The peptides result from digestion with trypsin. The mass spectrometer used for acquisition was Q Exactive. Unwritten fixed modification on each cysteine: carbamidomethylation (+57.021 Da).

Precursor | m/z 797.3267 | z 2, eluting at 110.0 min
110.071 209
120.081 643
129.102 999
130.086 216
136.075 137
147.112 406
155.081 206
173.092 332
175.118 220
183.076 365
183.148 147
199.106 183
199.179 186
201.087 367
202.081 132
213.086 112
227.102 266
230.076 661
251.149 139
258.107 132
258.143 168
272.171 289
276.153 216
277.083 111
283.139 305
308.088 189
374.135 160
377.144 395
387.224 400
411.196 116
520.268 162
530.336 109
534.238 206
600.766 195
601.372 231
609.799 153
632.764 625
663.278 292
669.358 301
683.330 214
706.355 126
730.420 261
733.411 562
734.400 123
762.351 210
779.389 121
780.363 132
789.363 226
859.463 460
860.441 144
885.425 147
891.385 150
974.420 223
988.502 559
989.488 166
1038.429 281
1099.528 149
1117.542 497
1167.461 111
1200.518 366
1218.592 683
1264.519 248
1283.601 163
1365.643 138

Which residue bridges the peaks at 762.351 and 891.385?
Here the gap is 129.034, a match for glutamate (E) with its residue mass of 129.043.

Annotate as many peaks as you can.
{"y1+ +K": 147.112, "y2+ +E": 276.153, "y4+ +EE": 534.238, "y5+ +E": 663.278, "y6+ +V": 762.351, "y7+ +E": 891.385, "y8+ +M[Oxidation]": 1038.429, "y9+ +E": 1167.461, "y10+ +P": 1264.519, "y10++": 632.764, "b2+ +EA": 201.087, "y1-H2O+": 129.102, "y1-NH3+": 130.086, "y2-H2O+": 258.143, "y10-CH4SO+": 1200.518, "y10-CH4SO++": 600.766, "b2-H2O+": 183.076, "a2+": 173.092, "int. PEM[Oxidation]": 374.135}

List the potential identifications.
#1 EAEPEM[Oxidation]EVEEEEK | near certain, 99%